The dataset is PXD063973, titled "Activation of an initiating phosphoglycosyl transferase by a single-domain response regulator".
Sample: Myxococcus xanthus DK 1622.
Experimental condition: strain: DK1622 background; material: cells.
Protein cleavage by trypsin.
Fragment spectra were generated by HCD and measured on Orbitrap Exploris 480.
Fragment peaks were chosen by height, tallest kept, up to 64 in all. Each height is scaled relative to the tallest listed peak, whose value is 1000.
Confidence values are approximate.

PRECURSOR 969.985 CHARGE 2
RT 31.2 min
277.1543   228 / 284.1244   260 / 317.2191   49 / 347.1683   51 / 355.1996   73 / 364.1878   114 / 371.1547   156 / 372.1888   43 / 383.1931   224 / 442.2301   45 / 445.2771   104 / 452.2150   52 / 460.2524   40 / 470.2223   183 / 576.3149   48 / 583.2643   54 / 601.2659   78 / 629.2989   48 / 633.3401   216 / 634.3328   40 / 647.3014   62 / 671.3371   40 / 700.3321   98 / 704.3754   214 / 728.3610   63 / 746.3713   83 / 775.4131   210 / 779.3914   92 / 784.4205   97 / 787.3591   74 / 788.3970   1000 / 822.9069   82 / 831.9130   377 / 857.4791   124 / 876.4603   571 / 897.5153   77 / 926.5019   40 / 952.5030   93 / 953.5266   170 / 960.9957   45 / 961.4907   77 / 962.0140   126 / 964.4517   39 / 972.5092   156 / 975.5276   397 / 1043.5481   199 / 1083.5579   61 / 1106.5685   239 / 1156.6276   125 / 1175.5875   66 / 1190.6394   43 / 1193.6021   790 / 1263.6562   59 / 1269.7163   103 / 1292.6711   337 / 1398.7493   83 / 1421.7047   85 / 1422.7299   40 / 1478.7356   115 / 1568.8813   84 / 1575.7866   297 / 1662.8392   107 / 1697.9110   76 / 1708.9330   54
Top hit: YLSPGEVSMVTAAGMGAGIK
Probability: 99%
Modifications: none | Formula: C84H139N21O27S2 | Monoisotopic mass: 1937.9591 Da | Backbone bonds with an ion: 15 of 19 | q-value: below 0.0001 | From protein: Uncharacterized protein (MXAN_4211, Q1D4N7) | Residues: 254-273 | Measured neutral mass: 1937.955 Da | Order taken from the database: Y1-L2, G16-A17, G18-K20
Explained peaks: 277.15 b2 | 284.12 int(PGE) | 317.22 y3 | 355.20 int(LSPG) | 364.19 b3 | 371.15 int(SPGE) | 383.19 int(PGEV) | 445.28 y5 | 470.22 int(PGEVS) | 576.31 y6 | 601.27 int(PGEVSM) | 629.30 b6-H2O | 633.34 y7 | 647.30 b6 | 704.38 y8 | 728.36 b7-H2O | 746.37 b7 | 775.41 y9 | 779.39 y17-H2O++ | 788.40 y17++ | 822.91 y18-H2O++ | 831.91 y18++ | 876.46 y10 | 964.45 b9 | 975.53 y11 | 1106.57 y12 | 1175.59 y13-H2O | 1193.60 y13 | 1292.67 y14 | 1421.70 y15 | 1478.74 y16 | 1575.79 y17